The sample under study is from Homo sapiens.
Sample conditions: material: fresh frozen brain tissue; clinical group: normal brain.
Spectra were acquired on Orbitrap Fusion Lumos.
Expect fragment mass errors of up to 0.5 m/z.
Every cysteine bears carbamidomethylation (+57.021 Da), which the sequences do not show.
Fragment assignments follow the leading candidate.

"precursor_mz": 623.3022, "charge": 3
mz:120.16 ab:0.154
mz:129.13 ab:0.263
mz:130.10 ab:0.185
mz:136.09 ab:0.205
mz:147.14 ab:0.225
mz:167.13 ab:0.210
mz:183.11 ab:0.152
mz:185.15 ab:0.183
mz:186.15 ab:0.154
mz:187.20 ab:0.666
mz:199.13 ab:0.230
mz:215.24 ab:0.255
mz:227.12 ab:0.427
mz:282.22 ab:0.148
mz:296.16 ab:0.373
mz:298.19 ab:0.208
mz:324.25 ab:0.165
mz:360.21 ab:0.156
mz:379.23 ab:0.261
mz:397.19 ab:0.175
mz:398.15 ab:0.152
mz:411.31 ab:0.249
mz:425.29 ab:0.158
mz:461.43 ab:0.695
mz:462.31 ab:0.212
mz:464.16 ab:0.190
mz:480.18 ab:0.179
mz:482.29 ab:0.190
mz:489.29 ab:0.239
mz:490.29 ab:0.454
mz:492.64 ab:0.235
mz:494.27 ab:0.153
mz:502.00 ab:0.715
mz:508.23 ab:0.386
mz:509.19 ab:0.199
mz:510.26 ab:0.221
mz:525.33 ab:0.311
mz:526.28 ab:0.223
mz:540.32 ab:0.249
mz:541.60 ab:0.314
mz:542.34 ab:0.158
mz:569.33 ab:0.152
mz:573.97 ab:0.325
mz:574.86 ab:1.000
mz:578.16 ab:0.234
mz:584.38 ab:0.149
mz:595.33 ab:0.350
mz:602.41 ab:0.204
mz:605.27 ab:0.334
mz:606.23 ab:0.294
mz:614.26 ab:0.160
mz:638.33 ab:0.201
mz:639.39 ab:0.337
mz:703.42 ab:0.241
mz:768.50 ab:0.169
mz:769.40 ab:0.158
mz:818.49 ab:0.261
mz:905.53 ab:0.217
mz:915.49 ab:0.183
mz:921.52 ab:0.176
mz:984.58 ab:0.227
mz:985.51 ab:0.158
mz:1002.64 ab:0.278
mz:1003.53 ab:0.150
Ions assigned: y1 +K 147.14; y3 +NV 360.21; y4 +E 489.29; y5 +I 602.41; y6 +T 703.42; y7 +D 818.49; y8 +S 905.53; y9 +P 1002.64; y9++ 502.00; b2 +TI 215.24; b5 +T(ph)LE 638.33; b8++ +VEP 482.29; y1-H2O 129.13; y5-H2O 584.38; y9-H2O 984.58; b3-H3PO4 298.19; b4-H3PO4 411.31; b5-H3PO4 540.32; b6-H3PO4 639.39; b7-H3PO4 768.50; a2 187.20; y9-H2O M+1 985.51; y9 M+1 1003.53
Candidate peptides:
* TIT(ph)LEVEPSDTIENVK: likely, 75%
* T(ph)ITLEVEPSDTIENVK: long shot, 25%